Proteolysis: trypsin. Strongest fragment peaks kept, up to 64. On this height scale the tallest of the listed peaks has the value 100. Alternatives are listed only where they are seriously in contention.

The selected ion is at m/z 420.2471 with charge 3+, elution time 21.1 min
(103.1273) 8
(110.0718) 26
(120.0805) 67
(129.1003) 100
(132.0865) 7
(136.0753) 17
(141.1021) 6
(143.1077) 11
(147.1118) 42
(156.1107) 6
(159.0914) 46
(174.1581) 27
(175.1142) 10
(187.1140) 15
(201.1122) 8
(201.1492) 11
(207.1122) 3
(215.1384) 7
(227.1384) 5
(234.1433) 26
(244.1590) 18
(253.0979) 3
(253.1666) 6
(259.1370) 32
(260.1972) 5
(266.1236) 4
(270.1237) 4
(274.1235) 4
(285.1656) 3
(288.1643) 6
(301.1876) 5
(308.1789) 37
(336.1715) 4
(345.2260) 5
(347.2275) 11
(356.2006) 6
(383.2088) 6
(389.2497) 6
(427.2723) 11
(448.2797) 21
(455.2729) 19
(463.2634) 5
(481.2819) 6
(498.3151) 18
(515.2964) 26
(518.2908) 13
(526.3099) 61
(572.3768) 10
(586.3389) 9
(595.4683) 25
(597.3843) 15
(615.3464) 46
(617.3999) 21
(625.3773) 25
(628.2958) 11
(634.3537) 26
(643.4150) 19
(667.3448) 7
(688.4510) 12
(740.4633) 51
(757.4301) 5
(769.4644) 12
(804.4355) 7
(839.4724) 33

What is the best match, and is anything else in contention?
{"QRAVAVWTLSK": 0.99}

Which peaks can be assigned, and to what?
y1 +K at 147.11, y2 +S at 234.14, y3 +L at 347.23, y4 +T at 448.28, y5 +W at 634.35, b2 +QR at 285.17, b3 +A at 356.20, b4 +V at 455.27, b5 +A at 526.31, b6 +V at 625.38, y1-H2O at 129.10, a5 at 498.32, a6 at 597.38, imm(W) at 159.09